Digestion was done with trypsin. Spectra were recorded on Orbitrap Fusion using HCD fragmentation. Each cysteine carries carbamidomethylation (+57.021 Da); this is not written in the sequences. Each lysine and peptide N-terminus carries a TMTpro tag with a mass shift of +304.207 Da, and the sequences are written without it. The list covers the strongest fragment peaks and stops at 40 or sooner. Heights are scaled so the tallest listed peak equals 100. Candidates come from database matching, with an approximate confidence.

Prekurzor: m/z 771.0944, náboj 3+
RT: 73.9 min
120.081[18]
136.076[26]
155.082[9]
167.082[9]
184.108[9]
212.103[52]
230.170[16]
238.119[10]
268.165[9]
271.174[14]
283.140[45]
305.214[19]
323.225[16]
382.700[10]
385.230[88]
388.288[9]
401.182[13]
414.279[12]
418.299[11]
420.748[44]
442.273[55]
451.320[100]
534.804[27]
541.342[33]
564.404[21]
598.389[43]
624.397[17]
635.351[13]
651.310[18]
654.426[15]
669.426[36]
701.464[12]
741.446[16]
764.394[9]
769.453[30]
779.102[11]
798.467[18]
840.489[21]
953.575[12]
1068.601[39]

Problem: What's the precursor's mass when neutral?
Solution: 2310.261 Da, obtained as 3 × (m/z − 1.00728).

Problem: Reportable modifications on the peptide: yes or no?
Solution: Negative.

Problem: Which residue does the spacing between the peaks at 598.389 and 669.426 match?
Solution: Delta = 71.037; match: alanine (A) (residue mass 71.037).

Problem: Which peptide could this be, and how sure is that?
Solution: HVLDALDPNAYEAFK
Confidence: very high, 99%
Competing matches: none

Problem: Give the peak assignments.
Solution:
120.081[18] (immonium F)
136.076[26] (immonium Y)
155.082[9] (?)
167.082[9] (?)
184.108[9] (internal PN-CO)
212.103[52] (internal PN)
230.170[16] (?)
238.119[10] (?)
268.165[9] (?)
271.174[14] (b2(2+))
283.140[45] (internal PNA)
305.214[19] (cleaved tag)
323.225[16] (?)
382.700[10] (?)
385.230[88] (b4(2+))
388.288[9] (?)
401.182[13] (?)
414.279[12] (a1)
418.299[11] (?)
420.748[44] (b5(2+))
442.273[55] (b1)
451.320[100] (y1)
534.804[27] (b7(2+))
541.342[33] (b2)
564.404[21] (?)
598.389[43] (y2)
624.397[17] (?)
635.351[13] (?)
651.310[18] (?)
654.426[15] (b3)
669.426[36] (y3)
701.464[12] (?)
741.446[16] (?)
764.394[9] (?)
769.453[30] (b4)
779.102[11] (?)
798.467[18] (y4)
840.489[21] (b5)
953.575[12] (b6)
1068.601[39] (b7)

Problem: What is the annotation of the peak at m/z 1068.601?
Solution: The annotation at m/z 1068.601 is b7, which stands for the first 7 residues (HVLDALD), charge 1+.

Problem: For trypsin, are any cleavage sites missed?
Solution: Missed sites: 0.